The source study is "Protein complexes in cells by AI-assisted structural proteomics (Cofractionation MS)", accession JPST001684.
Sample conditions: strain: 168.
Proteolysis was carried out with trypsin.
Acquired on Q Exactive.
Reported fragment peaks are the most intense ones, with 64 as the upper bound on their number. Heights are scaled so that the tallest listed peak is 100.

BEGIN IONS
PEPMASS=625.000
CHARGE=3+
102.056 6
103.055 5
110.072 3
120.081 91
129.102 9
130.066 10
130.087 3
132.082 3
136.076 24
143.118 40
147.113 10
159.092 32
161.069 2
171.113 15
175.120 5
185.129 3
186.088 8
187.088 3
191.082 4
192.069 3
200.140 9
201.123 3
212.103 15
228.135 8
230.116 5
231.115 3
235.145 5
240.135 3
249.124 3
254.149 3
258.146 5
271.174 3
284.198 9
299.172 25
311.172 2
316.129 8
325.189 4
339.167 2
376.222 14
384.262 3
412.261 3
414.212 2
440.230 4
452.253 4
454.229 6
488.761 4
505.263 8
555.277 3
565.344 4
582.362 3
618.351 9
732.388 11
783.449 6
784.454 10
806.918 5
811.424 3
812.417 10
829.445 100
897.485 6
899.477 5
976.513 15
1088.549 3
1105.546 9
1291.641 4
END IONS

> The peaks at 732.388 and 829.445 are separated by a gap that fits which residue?
Here the gap is 97.057, a match for proline (P) with its residue mass of 97.053.

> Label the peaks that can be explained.
imm. E = 102.056, imm. F = 120.081, y(1)-H2O = 129.102, y(1)-NH3 = 130.087, a(2) = 143.118, y(1) = 147.113, imm. W = 159.092, b(2) = 171.113, internal LA = 185.129, internal AN = 186.088, internal NL-CO = 200.140, internal PN = 212.103, internal NL = 228.135, internal TQ = 230.116, y(2)-NH3 = 258.146, b(3) = 284.198, internal LAN = 299.172, internal WE = 316.129, internal PNL = 325.189, y(3) = 376.222, internal NLW = 414.212, b(5)-NH3 = 452.253, internal PNLE = 454.229, y(8) 2+ = 488.761, y(4) = 505.263, internal PNLET = 555.277, b(6) = 582.362, y(5) = 618.351, y(6) = 732.388, y(7)-NH3 = 812.417, y(7) = 829.445, b(8) = 897.485, y(15)-H2O 2+ = 899.477, y(8) = 976.513, y(9) = 1105.546, y(10) = 1291.641

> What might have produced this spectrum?
- GLLANLWEFPNLETQK 99%

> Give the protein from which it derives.
Adenine DNA glycosylase (mutY, O31584), residues 263 to 278.

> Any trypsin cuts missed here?
Missed sites: 0.